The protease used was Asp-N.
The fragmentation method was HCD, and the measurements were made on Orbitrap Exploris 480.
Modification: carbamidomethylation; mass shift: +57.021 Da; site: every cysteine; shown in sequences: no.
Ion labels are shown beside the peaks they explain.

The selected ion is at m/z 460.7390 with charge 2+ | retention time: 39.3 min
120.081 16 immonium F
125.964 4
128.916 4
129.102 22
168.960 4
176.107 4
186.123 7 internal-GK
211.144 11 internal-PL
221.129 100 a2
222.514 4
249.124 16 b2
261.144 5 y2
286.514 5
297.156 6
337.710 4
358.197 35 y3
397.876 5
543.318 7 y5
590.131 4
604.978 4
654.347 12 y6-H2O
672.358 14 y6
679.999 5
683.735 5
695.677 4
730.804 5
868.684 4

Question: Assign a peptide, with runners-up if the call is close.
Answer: TFEGKPLE (99%)

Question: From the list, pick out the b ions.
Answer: b2.